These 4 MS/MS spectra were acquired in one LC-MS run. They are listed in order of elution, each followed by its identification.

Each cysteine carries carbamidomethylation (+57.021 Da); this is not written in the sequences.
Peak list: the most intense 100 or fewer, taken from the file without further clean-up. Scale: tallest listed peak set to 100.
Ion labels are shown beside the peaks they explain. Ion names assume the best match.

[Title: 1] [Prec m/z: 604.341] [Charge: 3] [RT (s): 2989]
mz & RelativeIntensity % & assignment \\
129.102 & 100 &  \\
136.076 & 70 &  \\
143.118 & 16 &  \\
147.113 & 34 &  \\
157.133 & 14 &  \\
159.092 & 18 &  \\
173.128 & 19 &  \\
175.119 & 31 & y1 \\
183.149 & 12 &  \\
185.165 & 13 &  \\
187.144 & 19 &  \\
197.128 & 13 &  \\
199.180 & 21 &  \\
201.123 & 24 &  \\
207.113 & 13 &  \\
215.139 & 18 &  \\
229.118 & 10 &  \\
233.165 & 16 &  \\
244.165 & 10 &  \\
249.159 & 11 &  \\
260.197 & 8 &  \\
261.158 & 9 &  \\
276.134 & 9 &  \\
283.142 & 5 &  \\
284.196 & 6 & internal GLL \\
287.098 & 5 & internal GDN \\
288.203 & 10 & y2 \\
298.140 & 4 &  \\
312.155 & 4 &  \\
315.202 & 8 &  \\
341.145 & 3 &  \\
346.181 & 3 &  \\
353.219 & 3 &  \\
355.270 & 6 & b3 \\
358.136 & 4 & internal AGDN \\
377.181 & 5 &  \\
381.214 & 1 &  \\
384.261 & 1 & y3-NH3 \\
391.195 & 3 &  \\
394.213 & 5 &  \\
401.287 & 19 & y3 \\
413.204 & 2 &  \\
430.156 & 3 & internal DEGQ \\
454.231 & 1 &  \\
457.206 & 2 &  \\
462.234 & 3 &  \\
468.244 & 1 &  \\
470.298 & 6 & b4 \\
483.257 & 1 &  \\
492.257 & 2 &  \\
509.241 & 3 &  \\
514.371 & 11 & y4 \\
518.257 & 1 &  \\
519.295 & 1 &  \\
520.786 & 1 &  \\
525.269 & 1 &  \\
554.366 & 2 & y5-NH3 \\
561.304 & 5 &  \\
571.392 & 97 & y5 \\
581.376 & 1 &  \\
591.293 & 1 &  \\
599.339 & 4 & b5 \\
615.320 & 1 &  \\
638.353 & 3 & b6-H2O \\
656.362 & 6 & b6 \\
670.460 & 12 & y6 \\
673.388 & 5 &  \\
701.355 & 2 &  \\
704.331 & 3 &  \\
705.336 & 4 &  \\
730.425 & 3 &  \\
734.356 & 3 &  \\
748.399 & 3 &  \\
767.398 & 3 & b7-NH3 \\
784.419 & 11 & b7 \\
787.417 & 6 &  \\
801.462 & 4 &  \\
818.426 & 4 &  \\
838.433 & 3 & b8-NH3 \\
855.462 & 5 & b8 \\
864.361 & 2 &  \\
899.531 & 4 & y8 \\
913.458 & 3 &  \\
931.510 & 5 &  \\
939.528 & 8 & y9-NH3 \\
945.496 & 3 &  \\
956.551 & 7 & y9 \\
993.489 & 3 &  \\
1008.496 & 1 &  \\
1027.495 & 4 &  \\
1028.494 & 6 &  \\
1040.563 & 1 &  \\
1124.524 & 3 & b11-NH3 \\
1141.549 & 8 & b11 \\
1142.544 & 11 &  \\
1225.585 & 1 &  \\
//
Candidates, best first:
1) KILDEGQAGDNVGLLLR, probability 0.99
Cleavages seen: 13 of 16

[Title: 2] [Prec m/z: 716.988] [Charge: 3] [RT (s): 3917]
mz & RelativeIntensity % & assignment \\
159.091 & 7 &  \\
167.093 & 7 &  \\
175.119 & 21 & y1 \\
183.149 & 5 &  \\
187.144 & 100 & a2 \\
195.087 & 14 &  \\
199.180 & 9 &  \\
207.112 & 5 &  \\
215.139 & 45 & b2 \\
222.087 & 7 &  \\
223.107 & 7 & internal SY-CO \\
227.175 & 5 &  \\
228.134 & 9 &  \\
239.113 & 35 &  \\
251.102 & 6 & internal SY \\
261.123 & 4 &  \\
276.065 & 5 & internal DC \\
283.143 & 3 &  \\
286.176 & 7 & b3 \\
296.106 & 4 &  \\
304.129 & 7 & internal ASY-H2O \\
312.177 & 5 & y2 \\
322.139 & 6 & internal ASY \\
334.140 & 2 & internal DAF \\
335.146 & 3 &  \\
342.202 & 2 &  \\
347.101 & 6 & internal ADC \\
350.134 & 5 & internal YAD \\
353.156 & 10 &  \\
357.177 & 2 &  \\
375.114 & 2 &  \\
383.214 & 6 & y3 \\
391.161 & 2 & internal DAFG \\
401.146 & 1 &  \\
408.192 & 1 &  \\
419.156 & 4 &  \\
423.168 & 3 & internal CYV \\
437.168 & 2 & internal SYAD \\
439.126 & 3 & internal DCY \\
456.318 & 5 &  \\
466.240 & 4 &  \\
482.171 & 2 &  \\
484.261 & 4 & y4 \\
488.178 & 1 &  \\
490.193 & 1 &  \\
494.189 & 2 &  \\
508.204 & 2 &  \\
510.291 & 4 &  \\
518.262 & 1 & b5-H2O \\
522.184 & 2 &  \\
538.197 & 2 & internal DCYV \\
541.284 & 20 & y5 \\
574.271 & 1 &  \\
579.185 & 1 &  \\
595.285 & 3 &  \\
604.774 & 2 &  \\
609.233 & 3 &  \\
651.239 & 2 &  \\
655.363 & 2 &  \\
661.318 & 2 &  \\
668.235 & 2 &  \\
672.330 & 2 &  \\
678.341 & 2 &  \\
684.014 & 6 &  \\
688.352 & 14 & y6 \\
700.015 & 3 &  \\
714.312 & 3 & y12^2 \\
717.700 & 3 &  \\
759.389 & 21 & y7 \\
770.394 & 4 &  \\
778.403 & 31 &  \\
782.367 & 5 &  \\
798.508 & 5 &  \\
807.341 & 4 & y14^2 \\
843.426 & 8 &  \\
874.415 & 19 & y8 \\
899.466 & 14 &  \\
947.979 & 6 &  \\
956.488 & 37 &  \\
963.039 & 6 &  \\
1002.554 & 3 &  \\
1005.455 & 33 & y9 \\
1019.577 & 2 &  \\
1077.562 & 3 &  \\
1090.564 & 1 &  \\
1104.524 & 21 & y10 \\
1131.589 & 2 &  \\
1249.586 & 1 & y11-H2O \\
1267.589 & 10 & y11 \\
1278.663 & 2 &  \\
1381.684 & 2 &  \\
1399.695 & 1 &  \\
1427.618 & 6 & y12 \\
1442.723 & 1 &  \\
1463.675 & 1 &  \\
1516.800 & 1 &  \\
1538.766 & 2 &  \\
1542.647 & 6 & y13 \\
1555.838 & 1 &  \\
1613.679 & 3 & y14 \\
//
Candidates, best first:
1) TLASYADCYVMDAFGTAHR, probability 0.99
Cleavages seen: 16 of 18

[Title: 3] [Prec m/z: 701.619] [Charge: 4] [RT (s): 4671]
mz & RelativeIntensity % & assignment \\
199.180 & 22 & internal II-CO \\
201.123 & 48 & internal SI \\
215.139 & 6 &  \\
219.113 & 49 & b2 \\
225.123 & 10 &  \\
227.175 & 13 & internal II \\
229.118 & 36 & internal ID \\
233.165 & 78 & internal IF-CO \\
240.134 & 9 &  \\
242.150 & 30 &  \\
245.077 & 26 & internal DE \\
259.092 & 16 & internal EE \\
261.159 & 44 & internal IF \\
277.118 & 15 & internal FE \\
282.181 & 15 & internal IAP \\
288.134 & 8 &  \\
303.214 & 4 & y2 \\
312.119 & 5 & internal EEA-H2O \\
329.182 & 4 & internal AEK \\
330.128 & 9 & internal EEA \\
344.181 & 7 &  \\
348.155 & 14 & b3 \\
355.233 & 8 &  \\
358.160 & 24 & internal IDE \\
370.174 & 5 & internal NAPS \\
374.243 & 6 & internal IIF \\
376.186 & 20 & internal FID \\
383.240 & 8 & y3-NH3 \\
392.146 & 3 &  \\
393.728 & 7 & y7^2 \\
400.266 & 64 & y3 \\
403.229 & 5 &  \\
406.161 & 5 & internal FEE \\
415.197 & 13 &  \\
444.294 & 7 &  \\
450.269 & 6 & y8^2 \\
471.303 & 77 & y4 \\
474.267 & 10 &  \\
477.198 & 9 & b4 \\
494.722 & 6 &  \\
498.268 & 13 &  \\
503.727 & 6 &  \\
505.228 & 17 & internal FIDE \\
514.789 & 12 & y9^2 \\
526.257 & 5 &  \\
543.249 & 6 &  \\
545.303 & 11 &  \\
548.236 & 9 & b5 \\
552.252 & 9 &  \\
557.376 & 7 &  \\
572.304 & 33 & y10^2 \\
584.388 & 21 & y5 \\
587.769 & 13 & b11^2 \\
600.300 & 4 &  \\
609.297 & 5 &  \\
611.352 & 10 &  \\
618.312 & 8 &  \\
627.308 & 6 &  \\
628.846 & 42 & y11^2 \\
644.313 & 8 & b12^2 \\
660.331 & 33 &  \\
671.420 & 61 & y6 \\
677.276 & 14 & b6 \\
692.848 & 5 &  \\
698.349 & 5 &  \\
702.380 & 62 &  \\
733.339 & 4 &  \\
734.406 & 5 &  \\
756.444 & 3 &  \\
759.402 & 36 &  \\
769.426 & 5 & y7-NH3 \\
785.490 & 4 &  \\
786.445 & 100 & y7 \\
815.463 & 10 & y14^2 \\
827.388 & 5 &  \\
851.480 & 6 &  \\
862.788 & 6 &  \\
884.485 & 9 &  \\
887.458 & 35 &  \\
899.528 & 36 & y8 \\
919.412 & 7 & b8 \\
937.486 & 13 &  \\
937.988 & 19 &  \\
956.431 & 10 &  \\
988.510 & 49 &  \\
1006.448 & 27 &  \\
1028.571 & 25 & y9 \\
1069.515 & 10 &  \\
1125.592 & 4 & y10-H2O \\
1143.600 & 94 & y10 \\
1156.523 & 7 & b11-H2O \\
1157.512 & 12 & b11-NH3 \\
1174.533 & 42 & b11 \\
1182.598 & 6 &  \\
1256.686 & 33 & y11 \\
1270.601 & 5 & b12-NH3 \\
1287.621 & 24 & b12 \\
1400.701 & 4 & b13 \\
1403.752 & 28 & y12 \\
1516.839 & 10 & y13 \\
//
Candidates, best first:
1) AFEEAEKNAPSIIFIDEIDSIAPKR, probability 0.99
Cleavages seen: 19 of 24

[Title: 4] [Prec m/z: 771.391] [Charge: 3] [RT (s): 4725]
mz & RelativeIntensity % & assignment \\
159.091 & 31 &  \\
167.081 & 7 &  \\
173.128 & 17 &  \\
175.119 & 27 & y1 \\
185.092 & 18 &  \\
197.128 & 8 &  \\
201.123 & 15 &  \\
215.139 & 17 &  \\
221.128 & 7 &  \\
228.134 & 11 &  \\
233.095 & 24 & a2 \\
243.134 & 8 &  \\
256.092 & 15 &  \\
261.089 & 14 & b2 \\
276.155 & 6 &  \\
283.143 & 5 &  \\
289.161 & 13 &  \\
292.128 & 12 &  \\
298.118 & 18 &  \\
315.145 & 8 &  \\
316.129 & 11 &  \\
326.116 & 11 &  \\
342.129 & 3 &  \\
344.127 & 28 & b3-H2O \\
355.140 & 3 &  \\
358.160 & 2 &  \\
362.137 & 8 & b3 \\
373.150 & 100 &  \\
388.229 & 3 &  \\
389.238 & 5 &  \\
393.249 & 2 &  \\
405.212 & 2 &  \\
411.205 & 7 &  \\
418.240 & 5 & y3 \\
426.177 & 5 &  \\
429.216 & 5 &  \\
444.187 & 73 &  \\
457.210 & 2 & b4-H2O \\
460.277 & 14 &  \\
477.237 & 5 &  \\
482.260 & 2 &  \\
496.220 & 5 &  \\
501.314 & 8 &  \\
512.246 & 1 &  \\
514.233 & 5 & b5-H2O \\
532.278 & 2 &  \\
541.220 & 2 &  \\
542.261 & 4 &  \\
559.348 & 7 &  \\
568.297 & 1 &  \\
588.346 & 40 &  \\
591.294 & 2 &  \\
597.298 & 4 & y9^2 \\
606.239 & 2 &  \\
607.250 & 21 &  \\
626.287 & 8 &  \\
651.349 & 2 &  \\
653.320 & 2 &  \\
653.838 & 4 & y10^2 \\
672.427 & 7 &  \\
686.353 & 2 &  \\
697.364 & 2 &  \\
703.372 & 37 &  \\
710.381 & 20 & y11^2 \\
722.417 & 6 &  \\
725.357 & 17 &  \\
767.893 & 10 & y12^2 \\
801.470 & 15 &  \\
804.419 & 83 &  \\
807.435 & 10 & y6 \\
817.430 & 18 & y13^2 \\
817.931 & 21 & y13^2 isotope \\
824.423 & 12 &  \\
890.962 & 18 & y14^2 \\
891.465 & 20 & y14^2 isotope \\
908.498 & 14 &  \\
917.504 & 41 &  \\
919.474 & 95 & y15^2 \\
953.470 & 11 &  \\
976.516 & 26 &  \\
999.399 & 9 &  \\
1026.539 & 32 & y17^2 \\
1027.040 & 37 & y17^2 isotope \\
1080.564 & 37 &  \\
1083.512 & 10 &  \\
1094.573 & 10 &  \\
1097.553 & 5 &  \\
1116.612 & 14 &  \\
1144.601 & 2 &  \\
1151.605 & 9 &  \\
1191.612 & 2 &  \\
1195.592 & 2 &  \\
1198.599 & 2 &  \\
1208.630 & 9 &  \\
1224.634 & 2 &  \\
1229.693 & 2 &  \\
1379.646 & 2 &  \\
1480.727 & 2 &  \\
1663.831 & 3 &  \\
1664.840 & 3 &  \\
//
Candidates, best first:
1) EMTLGFVDLLRDDFIEKDR, probability 0.99
Cleavages seen: 12 of 18

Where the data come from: Digestion enzyme: trypsin. Tandem mass spectra were obtained on Q Exactive HF.